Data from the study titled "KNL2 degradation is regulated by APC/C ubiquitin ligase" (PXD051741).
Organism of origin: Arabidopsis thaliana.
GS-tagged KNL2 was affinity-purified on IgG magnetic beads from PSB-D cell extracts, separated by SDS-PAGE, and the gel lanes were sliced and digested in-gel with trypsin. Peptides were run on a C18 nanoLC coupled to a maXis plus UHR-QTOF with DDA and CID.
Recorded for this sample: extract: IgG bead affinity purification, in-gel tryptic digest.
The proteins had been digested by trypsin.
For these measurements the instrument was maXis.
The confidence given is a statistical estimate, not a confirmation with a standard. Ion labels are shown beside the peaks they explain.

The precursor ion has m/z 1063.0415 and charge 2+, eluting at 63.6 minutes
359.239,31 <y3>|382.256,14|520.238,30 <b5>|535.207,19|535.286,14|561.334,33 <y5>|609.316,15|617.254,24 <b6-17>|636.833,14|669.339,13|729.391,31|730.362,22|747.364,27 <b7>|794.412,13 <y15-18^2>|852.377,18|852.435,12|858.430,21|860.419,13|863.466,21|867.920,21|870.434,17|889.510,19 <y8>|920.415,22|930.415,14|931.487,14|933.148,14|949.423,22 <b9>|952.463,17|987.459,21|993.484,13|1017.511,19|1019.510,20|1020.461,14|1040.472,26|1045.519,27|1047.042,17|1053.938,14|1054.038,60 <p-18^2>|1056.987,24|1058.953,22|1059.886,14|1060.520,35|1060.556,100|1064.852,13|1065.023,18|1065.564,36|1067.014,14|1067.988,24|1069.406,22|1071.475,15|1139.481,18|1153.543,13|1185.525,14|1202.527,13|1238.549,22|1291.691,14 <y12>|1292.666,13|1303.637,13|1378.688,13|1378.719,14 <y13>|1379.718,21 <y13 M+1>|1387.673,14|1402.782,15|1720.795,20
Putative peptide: SFEGVNLSDSSISQLTTALR
Estimated confidence: fairly confident, 90%
Modified residues: none
Formula: C90H149N25O34
Monoisotopic mass: 2124.0699 Da
Intensity explained: 23%
Bonds covered: 7 of 19
Precursor neutral mass: 2124.068 Da
Residues the ladder does not order: S1-V5, N6-L7, S10-I12, S13-L15, A18-R20